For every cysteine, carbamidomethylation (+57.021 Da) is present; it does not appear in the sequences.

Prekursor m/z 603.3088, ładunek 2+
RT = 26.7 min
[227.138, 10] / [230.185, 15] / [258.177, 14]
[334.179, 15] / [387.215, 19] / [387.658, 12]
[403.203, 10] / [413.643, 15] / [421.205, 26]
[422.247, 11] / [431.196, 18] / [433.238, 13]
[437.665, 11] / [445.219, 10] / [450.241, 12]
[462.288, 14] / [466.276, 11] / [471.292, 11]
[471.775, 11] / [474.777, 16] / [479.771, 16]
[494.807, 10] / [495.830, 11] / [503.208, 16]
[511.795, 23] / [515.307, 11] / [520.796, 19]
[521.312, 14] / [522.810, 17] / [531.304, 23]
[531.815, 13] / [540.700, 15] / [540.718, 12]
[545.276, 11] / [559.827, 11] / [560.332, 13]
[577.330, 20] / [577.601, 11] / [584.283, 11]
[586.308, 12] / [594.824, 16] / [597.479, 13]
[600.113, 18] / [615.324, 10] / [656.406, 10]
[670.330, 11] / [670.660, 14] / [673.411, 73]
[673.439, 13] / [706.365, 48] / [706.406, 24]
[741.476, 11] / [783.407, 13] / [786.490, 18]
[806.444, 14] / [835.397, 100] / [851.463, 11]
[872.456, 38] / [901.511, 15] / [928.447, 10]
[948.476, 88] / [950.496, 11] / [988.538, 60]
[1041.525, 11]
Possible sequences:
1. SGILEERSPAF | 99%
PTMs: none
Molecular formula: C53H84N14O18
Theoretical neutral mass: 1204.6088 Da
Precursor mass error: -4.8 ppm
Explained intensity: 34%
Backbone bonds with an ion: 8 of 10
Termini: one end was not made by the enzyme
Stretches of unproven order: S1-G2, P9-A10
Ion assignments: 334.179 y3, 403.203 y4-H2O, 421.205 y4, 520.796 b10²⁺, 531.304 y9²⁺, 531.815 y9²⁺ isotope, 577.330 y5, 594.824 precursor-NH3²⁺, 706.365 y6, 835.397 y7, 872.456 b8, 948.476 y8

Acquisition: The sample was taken from Homo sapiens. Sample conditions: material: neural retina; clinical group: healthy (no visual impairment). Proteins were digested with chymotrypsin. Acquisition instrument: timsTOF Pro 2.